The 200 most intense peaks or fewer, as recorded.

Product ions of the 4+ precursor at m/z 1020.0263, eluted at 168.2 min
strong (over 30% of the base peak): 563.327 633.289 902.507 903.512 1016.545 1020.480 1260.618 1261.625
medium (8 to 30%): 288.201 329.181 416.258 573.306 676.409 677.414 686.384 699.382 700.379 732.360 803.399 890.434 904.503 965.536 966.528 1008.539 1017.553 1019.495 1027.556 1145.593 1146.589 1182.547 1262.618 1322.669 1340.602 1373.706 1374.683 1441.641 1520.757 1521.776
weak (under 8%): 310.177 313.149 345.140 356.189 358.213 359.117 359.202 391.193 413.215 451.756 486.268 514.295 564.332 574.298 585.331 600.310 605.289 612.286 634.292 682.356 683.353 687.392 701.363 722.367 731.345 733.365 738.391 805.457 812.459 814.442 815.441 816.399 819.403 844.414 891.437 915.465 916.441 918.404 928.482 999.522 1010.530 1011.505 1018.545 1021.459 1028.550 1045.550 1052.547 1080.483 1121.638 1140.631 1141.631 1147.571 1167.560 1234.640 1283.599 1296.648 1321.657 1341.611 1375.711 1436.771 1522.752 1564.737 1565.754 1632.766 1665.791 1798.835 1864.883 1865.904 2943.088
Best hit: TNIPFLQNVLNNQQFLAGTVDTQFIDENPELFQLR
Confidence in the match: 99%
Lower-ranked matches: none found
Modified residues: none
Chemical formula: C184H282N48O57
Theoretical neutral mass: 4076.0643 Da
Mass error: +2.9 ppm
Backbone bonds with an ion: 19 of 34
Order not fixed by the main ion series: T1-I3, P4-F5, N11-V20, D21-Q23, L34-R35
Ions assigned:
288.20 y2+
329.18 b3+
345.14 internal-DTQ
356.19 internal-LQN
358.21 internal-IPF
359.12 internal-DEN
416.26 y3+
451.76 y7++
486.27 internal-PFLQ
563.33 y4+
564.33 y4+ isotope
573.31 b5+
600.31 internal-PFLQN
676.41 y5+
677.41 y5+ isotope
686.38 b6+
687.39 b6+ isotope
699.38 internal-PFLQNV
805.46 y6+
814.44 b7+
816.40 y13-NH3++
902.51 y7+
903.51 y7+ isotope
928.48 b8+
999.52 y8-NH3+
1010.53 b9-NH3+
1016.55 y8+
1017.55 y8+ isotope
1027.56 b9+
1140.63 b10+
1141.63 b10+ isotope
1145.59 y9+
1146.59 y9+ isotope
1260.62 y10+
1261.63 y10+ isotope
1262.62 y10+ 2nd isotope
1373.71 y11+
1520.76 y12+
1864.88 y15+

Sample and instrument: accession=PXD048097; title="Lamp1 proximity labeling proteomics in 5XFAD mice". The material is from Mus musculus. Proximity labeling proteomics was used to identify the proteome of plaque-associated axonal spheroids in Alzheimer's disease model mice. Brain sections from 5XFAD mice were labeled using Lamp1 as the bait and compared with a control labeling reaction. The sample: treatment: proximity labeling with Lamp1 bait. Digestion enzyme: trypsin. Mass spectrometer Q Exactive, fragmentation HCD.